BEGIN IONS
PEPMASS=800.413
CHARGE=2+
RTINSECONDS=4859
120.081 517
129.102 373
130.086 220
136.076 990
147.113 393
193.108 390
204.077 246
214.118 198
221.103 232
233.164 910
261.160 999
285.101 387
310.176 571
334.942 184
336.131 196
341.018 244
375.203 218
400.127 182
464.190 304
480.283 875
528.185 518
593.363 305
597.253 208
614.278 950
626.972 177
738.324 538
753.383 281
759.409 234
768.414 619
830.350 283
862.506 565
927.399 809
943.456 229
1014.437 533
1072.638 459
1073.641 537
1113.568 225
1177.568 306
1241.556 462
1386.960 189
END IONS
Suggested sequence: HM[Oxidation]DQPLPTAIGLYK
Conf.: 99%
Mods: oxidation on M2
Matched intensity: 52%
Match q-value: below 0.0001
Protein: DNA repair protein complementing XP-C cells (XPC, Q01831)
Taxon: Homo sapiens
Order not fixed by the main ion series: H1-M2, P5-L6, P7-A9
Peak labels: 129.102: y(1)-H2O | 130.086: y(1)-NH3 | 136.076: Imm-Y | 147.113: y(1) | 221.103: b(2)-CH4SO | 285.101: b(2) | 310.176: y(2) | 336.131: b(3)-CH4SO | 400.127: b(3) | 464.190: b(4)-CH4SO | 480.283: y(4) | 528.185: b(4) | 593.363: y(5) | 738.324: b(6) | 768.414: prec-CH4SO++ | 862.506: y(8) | 1072.638: y(10) | 1073.641: y(10) 13C | 1113.568: b(11)-CH4SO | 1177.568: b(11)

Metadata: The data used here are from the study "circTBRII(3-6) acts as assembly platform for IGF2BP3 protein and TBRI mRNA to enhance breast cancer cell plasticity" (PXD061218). The sample originates from Homo sapiens. Sample conditions: strain: MDA-MB-231; material: cell lysate; extract: RNA pull-down with biotinylated antisense probe, on-bead tryptic digest. Protein digestion was performed with trypsin. Acquired on Orbitrap Exploris 480 with HCD.